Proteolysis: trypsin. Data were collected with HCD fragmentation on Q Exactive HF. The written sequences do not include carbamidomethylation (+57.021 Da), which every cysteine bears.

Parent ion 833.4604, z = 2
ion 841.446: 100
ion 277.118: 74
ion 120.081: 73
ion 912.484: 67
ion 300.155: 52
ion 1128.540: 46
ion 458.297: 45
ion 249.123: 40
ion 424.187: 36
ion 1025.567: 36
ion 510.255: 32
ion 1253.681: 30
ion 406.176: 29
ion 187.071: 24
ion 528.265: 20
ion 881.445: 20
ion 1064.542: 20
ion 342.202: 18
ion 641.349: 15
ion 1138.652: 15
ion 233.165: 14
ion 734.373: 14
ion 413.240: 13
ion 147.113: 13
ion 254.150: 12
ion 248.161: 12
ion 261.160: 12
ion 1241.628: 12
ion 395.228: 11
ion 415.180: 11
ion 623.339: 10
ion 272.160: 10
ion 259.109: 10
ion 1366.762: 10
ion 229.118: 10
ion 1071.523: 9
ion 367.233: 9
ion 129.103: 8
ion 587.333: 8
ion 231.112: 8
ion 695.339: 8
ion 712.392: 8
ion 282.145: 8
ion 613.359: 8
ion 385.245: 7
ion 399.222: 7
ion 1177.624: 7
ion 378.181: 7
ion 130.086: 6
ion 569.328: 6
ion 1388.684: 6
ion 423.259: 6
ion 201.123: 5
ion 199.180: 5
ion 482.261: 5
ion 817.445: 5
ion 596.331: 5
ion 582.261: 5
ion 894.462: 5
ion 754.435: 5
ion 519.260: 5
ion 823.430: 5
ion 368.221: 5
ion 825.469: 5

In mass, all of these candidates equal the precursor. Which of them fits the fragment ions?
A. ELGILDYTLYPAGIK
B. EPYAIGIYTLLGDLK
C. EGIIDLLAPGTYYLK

Pick C, EGIIDLLAPGTYYLK. Matching b and y ions: 8 for A, 1 for B and 15 for C.

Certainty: 99%
Matched peaks: y1-H2O+ = 129.10; y1-NH3+ = 130.09; y1+ = 147.11; b2+ = 187.07; ID-CO internal = 201.12; ID internal = 229.12; a3+ = 272.16; b3-H2O+ = 282.15; b3+ = 300.16; IID internal = 342.20; a4+ = 385.25; b4-H2O+ = 395.23; GIID internal = 399.22; b4+ = 413.24; y3+ = 423.26; b5-H2O+ = 510.26; b5+ = 528.27; a6+ = 613.36; b6-H2O+ = 623.34; b6+ = 641.35; PGTYYL internal = 695.34; b7+ = 754.44; y7-H2O+ = 823.43; b8+ = 825.47; y7+ = 841.45; y8+ = 912.48; y9+ = 1025.57; y10+ = 1138.65; y11+ = 1253.68; y12+ = 1366.76